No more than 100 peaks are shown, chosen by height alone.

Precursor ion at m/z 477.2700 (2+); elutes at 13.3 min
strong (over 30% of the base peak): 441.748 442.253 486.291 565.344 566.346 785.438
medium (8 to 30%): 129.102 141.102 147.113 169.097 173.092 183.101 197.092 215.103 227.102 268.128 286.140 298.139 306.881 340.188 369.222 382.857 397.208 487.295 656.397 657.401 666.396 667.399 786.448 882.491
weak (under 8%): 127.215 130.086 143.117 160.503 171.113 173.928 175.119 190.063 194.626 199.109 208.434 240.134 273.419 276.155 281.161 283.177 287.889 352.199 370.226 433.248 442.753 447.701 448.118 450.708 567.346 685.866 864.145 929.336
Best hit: APQ(deam)AVPLEK
Estimated confidence: very high
Not ruled out: none
Modifications: deamidation on Q3 | Matched intensity: 53% | Bond coverage: 6 of 8 | From protein: Mediator of DNA damage checkpoint protein 1 (MDC1, Q14676) | Protein positions: 385-393 | Protein's organism: Homo sapiens | Neutral mass: 952.525 Da | Order not shown by the fragments: A4-V5, P6-L7
Fragment annotation: [(129.10, "y1-H2O"), (130.09, "y1-NH3"), (141.10, "a2"), (143.12, "int AV-CO"), (147.11, "y1"), (169.10, "b2"), (171.11, "int AV"), (199.11, "int PQ(deam)-CO"), (227.10, "int PQ(deam)"), (276.16, "y2"), (298.14, "b3"), (340.19, "int PLE"), (397.21, "int PQ(deam)AV"), (441.75, "y8++"), (442.25, "y8++ iso1"), (442.75, "y8++ iso2"), (486.29, "y4"), (487.30, "y4 iso1"), (656.40, "y6"), (657.40, "y6 iso1"), (785.44, "y7"), (786.45, "y7 iso1"), (882.49, "y8")]

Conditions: The sample under study is from Homo sapiens. Sample conditions: run type: fraction series; strain: HEK293; material: cells; fraction: 16. Enzyme used for proteolysis: trypsin. Fragmentation | HCD.